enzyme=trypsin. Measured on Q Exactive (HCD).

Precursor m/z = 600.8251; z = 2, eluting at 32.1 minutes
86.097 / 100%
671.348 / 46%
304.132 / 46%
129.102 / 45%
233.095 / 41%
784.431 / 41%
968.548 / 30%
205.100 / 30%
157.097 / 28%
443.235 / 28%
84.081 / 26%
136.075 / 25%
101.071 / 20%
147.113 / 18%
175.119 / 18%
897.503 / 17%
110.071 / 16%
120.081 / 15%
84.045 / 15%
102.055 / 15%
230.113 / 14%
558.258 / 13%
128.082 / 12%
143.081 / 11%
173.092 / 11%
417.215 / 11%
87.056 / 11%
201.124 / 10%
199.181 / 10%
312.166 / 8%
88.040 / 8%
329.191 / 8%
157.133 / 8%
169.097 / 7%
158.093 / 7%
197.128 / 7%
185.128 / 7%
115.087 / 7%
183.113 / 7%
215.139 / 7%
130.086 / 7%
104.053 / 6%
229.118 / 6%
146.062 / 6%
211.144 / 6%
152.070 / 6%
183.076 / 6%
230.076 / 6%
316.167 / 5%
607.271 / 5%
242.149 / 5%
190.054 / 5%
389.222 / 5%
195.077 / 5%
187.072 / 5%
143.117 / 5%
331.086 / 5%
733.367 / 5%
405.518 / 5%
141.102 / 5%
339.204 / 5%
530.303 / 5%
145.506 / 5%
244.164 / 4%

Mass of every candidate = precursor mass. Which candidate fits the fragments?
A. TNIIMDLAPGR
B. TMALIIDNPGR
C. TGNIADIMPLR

Chosen: B (TMALIIDNPGR). In terms of matched b and y ions, the counts are 2 for A, 12 for B and 1 for C.

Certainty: 0.99
Fragment annotation: 175.119 is y1, 329.191 is y3, 443.235 is y4, 558.258 is y5, 671.348 is y6, 784.431 is y7, 897.503 is y8, 968.548 is y9, 233.095 is b2, 304.132 is b3, 417.215 is b4, 530.303 is b5, 158.093 is y1-NH3, 312.166 is y3-NH3, 205.100 is a2, 389.222 is a4, 157.133 is internal-AL-CO, 185.128 is internal-AL, 201.124 is internal-ID-CO, 229.118 is internal-ID, 230.076 is internal-DN, 316.167 is internal-MAL, 86.097 is immonium L/I, 87.056 is immonium N, 88.040 is immonium D, 104.053 is immonium M